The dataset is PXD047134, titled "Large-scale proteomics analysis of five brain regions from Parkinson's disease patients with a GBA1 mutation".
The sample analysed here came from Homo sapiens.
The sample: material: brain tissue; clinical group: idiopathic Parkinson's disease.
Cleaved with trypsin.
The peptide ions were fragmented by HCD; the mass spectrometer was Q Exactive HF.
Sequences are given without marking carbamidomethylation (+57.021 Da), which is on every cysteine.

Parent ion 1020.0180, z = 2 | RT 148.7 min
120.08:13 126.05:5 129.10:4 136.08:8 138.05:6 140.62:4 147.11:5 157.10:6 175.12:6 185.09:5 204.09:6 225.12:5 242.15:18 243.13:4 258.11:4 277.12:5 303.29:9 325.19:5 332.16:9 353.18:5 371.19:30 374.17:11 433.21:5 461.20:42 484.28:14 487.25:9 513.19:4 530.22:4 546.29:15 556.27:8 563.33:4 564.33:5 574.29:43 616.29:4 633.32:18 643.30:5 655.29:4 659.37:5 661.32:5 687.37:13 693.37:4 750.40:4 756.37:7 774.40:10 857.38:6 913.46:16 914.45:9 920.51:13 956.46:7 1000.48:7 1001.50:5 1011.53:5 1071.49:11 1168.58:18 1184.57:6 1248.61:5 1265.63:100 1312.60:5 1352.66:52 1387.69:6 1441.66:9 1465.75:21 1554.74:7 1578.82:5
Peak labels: immonium F = 120.08; a2 = 157.10; y1 = 175.12; b2 = 185.09; internal-EI-H2O = 225.12; internal-EI = 243.13; internal-FE = 277.12; b3 = 332.16; internal-SPPA = 353.18; internal-PFE = 374.17; a4 = 433.21; b4 = 461.20; internal-PFEI = 487.25; a5 = 546.29; b5-H2O = 556.27; b5 = 574.29; y12++ = 633.32; a6 = 659.37; b6 = 687.37; b7 = 774.40; y8 = 913.46; y11 = 1168.58; y12-NH3 = 1248.61; y12 = 1265.63; y13 = 1352.66; y14 = 1465.75; y15 = 1578.82
Possible sequences:
#1 SPFEIISPPASPPEMVGQR [near certain, 99%]
Modifications: none
Calculated mass: 2038.0194 Da
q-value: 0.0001
From protein: Microtubule-associated protein 1A (MAP1A, P78559)
Species: Homo sapiens
Order not fixed by the main ion series: S1-P2, P9-S11, P12-Q18